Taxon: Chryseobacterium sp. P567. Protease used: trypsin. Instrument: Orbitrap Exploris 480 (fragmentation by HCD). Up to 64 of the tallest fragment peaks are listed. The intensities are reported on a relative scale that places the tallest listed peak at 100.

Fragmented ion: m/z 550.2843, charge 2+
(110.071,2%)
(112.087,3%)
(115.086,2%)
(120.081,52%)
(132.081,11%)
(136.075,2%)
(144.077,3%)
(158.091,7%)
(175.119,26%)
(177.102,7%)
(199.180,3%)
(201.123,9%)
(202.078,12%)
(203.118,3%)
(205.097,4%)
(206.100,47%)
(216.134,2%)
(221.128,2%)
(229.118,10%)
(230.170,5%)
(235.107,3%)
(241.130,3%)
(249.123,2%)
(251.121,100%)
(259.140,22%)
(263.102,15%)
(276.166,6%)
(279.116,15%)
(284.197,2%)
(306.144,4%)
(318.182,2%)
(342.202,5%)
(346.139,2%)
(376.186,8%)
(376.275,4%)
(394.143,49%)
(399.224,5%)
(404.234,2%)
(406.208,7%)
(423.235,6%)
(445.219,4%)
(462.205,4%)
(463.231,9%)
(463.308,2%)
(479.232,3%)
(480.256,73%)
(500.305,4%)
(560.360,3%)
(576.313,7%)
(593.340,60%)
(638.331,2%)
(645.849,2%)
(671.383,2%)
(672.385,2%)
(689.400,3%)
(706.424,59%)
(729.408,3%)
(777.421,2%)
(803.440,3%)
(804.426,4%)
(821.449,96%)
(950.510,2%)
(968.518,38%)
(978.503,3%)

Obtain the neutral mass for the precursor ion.
Taking the proton mass 1.00728 off the m/z and then multiplying by 2 gives 1098.554 Da.

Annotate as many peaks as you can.
* 175.12 = y1 +R
* 276.17 = y2 +T
* 423.24 = y3 +F
* 480.26 = y4 +G
* 593.34 = y5 +L
* 706.42 = y6 +L
* 821.45 = y7 +D
* 968.52 = y8 +F
* 279.12 = b2 +MF
* 394.14 = b3 +D
* 158.09 = y1-NH3
* 259.14 = y2-NH3
* 406.21 = y3-NH3
* 463.23 = y4-NH3
* 576.31 = y5-NH3
* 689.40 = y6-NH3
* 803.44 = y7-H2O
* 804.43 = y7-NH3
* 950.51 = y8-H2O
* 251.12 = a2
* 177.10 = internal GF-CO
* 201.12 = internal DL-CO
* 205.10 = internal GF
* 221.13 = internal FT-CO
* 229.12 = internal DL
* 235.11 = internal FD-CO
* 249.12 = internal FT
* 263.10 = internal FD
* 284.20 = internal LLG
* 306.14 = internal GFT
* 318.18 = internal LGF
* 342.20 = internal DLL
* 376.19 = internal FDL
* 399.22 = internal DLLG
* 112.09 = imm. R-NH3
* 120.08 = imm. F

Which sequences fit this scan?
MFDLLGFTR
Match confidence: 0.99

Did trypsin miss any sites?
None were missed.

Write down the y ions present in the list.
y1, y2, y3, y4, y5, y6, y7 and y8.